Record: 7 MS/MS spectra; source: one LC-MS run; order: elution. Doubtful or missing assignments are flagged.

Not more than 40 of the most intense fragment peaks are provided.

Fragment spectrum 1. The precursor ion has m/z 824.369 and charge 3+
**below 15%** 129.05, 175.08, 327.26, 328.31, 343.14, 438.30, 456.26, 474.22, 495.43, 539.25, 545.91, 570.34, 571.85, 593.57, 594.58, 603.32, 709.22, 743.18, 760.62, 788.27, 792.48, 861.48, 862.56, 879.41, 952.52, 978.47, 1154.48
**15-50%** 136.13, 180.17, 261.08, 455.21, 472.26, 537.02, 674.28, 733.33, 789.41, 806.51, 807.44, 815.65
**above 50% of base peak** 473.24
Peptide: LM[+15.9949]ATHYQQTNLDSYNSDPNN[+0.9840]K 0.75 / LM[+15.9949]ATHYQQTNLDSYN[+0.9840]SDPNNK 0.10 / LM[+15.9949]ATHYQQTNLDSYNSDPN[+0.9840]NK 0.05
Too few site-determining ions to place the modification firmly.
Peaks accounted for under the best match:
473.24,y4
789.41,y7 +NSD
952.52,y8 +Y
1154.48,y10 +DS
261.08,b2 +LM[+15.9949]
570.34,b5 +ATH
733.33,b6 +Y
861.48,b7 +Q
495.43,b8 2+ +Q
545.91,b9 2+ +T
760.62,b13 2+
129.05,y1-H2O
455.21,y4-H2O
136.13,immonium Y
474.22,y4 isotope

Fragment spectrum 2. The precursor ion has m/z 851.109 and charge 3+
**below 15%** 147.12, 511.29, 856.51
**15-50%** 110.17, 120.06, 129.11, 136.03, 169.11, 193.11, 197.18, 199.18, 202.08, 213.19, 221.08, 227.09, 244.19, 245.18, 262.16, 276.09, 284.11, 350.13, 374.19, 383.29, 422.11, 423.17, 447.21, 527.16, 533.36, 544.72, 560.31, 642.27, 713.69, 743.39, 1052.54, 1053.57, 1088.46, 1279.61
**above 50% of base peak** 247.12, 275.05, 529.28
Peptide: GYEFINDIK[+57.0215]GGVIPGEYIPAVDK 0.35 / another sequence or form 0.65
Peaks accounted for:
147.12,y1 +K
262.16,y2 +D
529.28,y5 +PAV
1088.46,y10
544.72,y10 2+
221.08,b2 +GY
350.13,b3 +E
129.11,y1-H2O
511.29,y5-H2O
193.11,a2
120.06,immonium F
136.03,immonium Y

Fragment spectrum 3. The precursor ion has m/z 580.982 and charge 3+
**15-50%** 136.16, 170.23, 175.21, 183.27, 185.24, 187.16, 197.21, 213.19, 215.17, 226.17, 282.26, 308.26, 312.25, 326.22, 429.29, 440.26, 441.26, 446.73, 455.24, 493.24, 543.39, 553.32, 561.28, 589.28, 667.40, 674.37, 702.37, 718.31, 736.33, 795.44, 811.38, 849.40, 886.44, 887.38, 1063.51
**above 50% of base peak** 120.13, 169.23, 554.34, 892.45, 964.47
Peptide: LPALFC[+57.0215]FPQILQ[+0.9840]HR 0.95
Peaks accounted for:
175.21,y1 +R
312.25,y2 +H
441.26,y3 +Q[+0.9840]
554.34,y4 +L
667.40,y5 +I
795.44,y6 +Q
892.45,y7 +P
446.73,y7 2+
543.39,y13 3+
282.26,b3 +LPA
702.37,b6 +LFC[+57.0215]
849.40,b7 +F
183.27,a2
120.13,immonium F

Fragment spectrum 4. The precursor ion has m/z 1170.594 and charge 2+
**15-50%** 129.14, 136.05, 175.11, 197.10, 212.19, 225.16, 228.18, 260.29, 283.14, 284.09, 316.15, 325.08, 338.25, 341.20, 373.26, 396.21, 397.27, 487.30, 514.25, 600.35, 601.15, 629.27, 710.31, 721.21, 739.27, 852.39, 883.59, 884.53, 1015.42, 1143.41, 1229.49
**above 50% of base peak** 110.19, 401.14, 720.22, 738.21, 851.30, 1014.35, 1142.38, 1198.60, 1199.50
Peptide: GN[-17.0265]DMISHLYQPMSPSVLNLIK 0.65 / another sequence or form 0.35
Peaks accounted for:
373.26,y3 +LIK
487.30,y4 +N
600.35,y5 +L
883.59,y8 +PSV
1198.60,y11 +PMS
401.14,b4
514.25,b5 +I
738.21,b7 +SH
851.30,b8 +L
1014.35,b9 +Y
1142.38,b10 +Q
720.22,b7-H2O
110.19,immonium H
136.05,immonium Y
739.27,b7 isotope
852.39,b8 isotope
1015.42,b9 isotope
1143.41,b10 isotope

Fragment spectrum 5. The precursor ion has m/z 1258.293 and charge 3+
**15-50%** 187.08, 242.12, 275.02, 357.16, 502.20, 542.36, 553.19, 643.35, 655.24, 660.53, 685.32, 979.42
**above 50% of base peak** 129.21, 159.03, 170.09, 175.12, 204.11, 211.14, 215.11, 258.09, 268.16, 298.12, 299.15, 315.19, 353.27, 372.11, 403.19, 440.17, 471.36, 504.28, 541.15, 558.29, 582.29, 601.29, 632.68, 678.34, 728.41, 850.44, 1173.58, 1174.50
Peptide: WQGPLISLNC[+57.0215]AALNENLLDSELFGHEAGAFTGAQK isolated at M+1 0.90
Peaks accounted for:
275.02,y2 +QK
403.19,y4 +GA
504.28,y5 +T
850.44,y9
979.42,y10 +E
1173.58,y12 +GH
1174.50,y22 2+
315.19,b2 +WQ
372.11,b3 +G
582.29,b5 +PL
298.12,b2-NH3
159.03,immonium W

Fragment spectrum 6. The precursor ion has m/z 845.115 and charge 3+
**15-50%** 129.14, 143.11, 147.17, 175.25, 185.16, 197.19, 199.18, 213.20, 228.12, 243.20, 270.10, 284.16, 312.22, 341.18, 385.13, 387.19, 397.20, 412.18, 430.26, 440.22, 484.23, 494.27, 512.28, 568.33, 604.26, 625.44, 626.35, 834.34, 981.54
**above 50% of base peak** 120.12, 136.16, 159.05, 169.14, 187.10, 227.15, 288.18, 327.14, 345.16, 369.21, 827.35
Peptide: DATGIDPVSLIAFDK[+57.0215]VVMTADAVK 0.35 / another sequence or form 0.65
Peaks accounted for:
147.17,y1 +K
604.26,y6
834.34,y8 +VM
981.54,y18 2+
187.10,b2 +DA
288.18,b3 +T
345.16,b4 +G
129.14,y1-H2O
159.05,a2
120.12,immonium F

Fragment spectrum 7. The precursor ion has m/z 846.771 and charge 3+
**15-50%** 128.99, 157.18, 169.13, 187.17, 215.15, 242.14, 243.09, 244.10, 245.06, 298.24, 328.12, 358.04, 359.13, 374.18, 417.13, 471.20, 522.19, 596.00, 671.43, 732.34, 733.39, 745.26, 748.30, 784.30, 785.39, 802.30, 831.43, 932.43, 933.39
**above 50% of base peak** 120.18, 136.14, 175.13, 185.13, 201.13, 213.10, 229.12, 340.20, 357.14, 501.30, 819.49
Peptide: AIATSIVDAVDDTGYLTVSLDEIR isolated at M+1 0.90 / ENNIPYLGIC[+57.0215]LGM[+15.9949]QVALIEFAR isolated at M+1 0.05
The fragments do not clearly separate these candidates.
Peaks accounted for under the best match:
175.13,y1 +R
417.13,y3 +EI
732.34,y6 +SLD
831.43,y7 +V
932.43,y8 +T
185.13,b2 +AI
357.14,b4 +AT
157.18,a2
136.14,immonium Y

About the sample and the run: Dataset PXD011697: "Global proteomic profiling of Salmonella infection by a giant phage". Species: Salmonella phage SPN3US. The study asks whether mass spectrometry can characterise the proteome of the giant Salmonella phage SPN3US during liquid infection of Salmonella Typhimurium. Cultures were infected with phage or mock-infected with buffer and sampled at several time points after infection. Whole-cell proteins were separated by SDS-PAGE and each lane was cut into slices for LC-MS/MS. The sample: material: cells; medium: M9CA medium with glucose. Cleavage enzyme: trypsin. The mass spectrometer used for acquisition was Orbitrap Fusion Lumos. Low-resolution MS/MS; allow 0.5 m/z on fragment masses.